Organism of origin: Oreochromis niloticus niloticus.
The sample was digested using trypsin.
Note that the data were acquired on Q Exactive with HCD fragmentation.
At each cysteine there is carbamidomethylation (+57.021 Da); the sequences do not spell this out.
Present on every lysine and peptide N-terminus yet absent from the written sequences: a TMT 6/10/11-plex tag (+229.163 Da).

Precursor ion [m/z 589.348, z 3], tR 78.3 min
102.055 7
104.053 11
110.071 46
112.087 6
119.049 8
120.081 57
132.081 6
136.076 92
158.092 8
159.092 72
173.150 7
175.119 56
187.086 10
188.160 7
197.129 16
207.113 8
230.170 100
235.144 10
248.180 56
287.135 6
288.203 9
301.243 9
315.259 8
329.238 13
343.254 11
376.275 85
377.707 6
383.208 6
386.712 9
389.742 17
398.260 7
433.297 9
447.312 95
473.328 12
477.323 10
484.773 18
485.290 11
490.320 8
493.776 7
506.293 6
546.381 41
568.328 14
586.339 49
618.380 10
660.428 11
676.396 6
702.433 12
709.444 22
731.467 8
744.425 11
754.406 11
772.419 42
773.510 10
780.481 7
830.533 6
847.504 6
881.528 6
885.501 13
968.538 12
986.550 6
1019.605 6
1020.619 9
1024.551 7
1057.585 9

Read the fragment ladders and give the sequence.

Charge 3+ and m/z 589.348 put the neutral mass of the precursor at 1765.022 Da.

y ions: C-terminus first, starting mass water plus a proton (19.018):
y1 376.275: +357.257 = K(+229.16)
y2 447.312: +71.037 = A
y3 546.381: +99.069 = V
y4 709.444: +163.063 = Y
y5 780.481: +71.037 = A
y6 881.528: +101.047 = T
Subtracting the last y ion from MH+: 884.50 = a stretch of undetermined residues

b ladder, read from the N-terminal end, beginning with a proton (1.007):
b2 398.260: +397.253 = a gap that fits A + P, after taking off the terminal +229.16 (order open)
b3 485.290: +87.030 = S
b4 586.339: +101.049 = T
b5 772.419: +186.080 = W
b6 885.501: +113.082 = L/I
b7 986.550: +101.049 = T
b8 1057.585: +71.035 = A

So far the sequence reads [397.253]STWLTAYVAK, with masses in place of the unread parts. I and L are not distinguished.

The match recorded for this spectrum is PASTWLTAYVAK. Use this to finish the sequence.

397.253: (tmt)-PA, 397.253 by calculation
Peptide mass: 1765.018 Da (calculated).

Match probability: 99%
Peaks accounted for: 230.170 [cleaved tag]; 447.312 [y2]; 136.076 [immonium Y]; 376.275 [y1]; 159.092 [immonium W]; 586.339 [b4]; 772.419 [b5]; 546.381 [y3]; 709.444 [y4]; 568.328 [b4-18]; 885.501 [b6]; 968.538 [b7-18]; 485.290 [b3]; 754.406 [b5-18]; 744.425 [a5]; 1057.585 [b8]; 398.260 [b2]; 780.481 [y5]; 881.528 [y6]; 986.550 [b7]